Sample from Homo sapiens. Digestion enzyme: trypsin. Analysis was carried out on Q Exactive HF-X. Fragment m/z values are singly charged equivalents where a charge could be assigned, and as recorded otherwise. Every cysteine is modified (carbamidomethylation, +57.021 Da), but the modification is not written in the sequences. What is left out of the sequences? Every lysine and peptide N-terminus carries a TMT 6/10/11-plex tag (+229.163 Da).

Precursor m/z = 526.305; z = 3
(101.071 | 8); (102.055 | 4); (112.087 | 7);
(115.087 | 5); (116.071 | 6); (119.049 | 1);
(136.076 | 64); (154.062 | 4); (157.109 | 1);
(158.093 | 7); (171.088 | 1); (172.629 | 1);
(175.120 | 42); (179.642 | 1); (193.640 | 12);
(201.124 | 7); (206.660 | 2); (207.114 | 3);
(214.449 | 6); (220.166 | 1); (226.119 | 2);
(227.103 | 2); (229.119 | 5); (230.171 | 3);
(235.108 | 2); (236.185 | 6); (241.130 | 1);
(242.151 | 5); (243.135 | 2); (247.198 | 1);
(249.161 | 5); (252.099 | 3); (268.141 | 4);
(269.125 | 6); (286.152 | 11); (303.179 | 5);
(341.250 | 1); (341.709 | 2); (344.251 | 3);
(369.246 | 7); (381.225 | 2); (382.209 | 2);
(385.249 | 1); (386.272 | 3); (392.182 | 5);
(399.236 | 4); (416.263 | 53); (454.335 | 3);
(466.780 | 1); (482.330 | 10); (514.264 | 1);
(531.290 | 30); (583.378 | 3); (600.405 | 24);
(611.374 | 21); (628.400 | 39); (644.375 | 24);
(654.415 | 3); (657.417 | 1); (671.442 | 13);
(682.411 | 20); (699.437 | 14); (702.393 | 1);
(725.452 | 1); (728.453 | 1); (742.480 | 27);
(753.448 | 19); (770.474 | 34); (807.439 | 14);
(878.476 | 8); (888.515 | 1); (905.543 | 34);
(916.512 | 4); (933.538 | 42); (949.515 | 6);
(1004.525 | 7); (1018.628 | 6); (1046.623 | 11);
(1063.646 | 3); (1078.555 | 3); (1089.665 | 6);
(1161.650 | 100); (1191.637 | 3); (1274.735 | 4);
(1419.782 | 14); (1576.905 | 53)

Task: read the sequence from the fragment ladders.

For precursor m/z 526.305 and charge 3+: neutral mass 1575.893 Da.

y ions in order from the C-terminus, measured from water plus a proton (19.018):
y1 175.120: +156.102 = R
y2 303.179: +128.059 = Q
y3 416.263: +113.084 = L/I
y4 531.290: +115.027 = D
y5 644.375: +113.085 = L/I
y6 807.439: +163.064 = Y
y7 878.476: +71.037 = A
y8 949.515: +71.039 = A
y9 1078.555: +129.040 = E
y10 1191.637: +113.082 = L/I
Intact peptide (MH+) less the final y ion: 385.26 = R with the terminal +229.16

b series, read from the N-terminus, starting from a proton (1.007):
b1 386.272: +385.265 = R with the terminal +229.16
b3 628.400: +242.128 = perhaps E + L/I (order unknown)
b4 699.437: +71.037 = A
b5 770.474: +71.037 = A
b6 933.538: +163.064 = Y
b7 1046.623: +113.085 = L/I
b8 1161.650: +115.027 = D
b9 1274.735: +113.085 = L/I
Last b ion to whole peptide (MH+, less water): 284.15 = perhaps Q + R (order unknown)

The match is the peptide RLEAAYLDLQR. Its calculated mass is 1575.894 Da. The masses do not tell L from I, so that choice is not read from the ladders.

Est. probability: 0.99
Identified fragments: 1161.650 b8; 136.076 immonium Y; 1576.905 precursor; 416.263 y3; 175.120 y1; 933.538 b6; 628.400 b3; 905.543 a6; 770.474 b5; 531.290 y4; 742.480 a5; 644.375 y5; 600.405 a3; 611.374 b3-17; 682.411 b4-17; 753.448 b5-17; 807.439 y6; 699.437 b4; 671.442 a4; 193.640 b1(2+); 286.152 y2-17; 1046.623 b7; 482.330 b2-17; 101.071 immonium Q; 878.476 y7; 158.093 y1-17; 201.124 int. LD-28; 112.087 immonium R-17; 1018.628 a7; 949.515 y8; 303.179 y2; 242.151 int. LQ; 392.182 int. YLD; 229.119 int. LD; 399.236 y3-17; 916.512 b6-17; 102.055 immonium E; 1274.735 b9; 207.114 int. AY-28; 386.272 b1; 230.171 whole tag; 1078.555 y9; 1191.637 y10; 341.709 b4-17(2+); 235.108 int. AY; 243.135 int. LE; 157.109 y1-18; 514.264 y4-17